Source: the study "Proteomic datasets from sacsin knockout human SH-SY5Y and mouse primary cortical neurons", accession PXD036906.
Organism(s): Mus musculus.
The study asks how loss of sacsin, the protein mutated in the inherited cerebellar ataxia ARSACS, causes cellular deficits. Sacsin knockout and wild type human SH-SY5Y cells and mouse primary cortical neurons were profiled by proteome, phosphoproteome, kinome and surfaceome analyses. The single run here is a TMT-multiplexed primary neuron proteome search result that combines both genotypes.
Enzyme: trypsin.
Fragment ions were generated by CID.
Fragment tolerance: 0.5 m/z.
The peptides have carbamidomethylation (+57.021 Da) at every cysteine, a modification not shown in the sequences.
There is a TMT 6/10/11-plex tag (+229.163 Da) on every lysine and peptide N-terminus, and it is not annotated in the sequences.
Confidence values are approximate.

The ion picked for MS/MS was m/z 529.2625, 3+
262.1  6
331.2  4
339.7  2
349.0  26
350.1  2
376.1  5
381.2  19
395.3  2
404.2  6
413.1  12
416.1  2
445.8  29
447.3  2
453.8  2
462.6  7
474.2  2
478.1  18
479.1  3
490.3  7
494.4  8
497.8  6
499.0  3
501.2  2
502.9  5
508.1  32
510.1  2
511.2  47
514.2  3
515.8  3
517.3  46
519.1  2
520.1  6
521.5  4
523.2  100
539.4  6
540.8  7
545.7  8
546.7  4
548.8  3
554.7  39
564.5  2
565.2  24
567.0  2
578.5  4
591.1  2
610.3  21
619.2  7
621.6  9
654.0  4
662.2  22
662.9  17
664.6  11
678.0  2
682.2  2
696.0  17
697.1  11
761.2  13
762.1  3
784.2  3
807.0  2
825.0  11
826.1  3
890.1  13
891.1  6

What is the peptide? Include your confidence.
DGFLVEMSESSR
Assignment confidence: confident, 99%

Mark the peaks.
y2 = 262.1; y3 = 349.0; y3 isotope = 350.1; b5++ = 381.2; y7++ = 413.1; b6++ = 445.8; y8++ = 462.6; y4 = 478.1; y4 isotope = 479.1; b7++ = 511.2; y9++ = 519.1; precursor-H2O+++ = 523.2; b8++ = 554.7; y5 = 565.2; b9-H2O++ = 610.3; y11++ = 621.6; b4 = 662.2; b10++ = 662.9; y6 = 696.0; b5 = 761.2; b5 isotope = 762.1; y7 = 825.0; y7 isotope = 826.1; b6 = 890.1; b6 isotope = 891.1

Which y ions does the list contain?
y2, y3, y4, y5, y6, y7, y8, y9 and y11.

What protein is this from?
Active breakpoint cluster region-related protein (Abr, Q5SSL4), residues 305 to 316.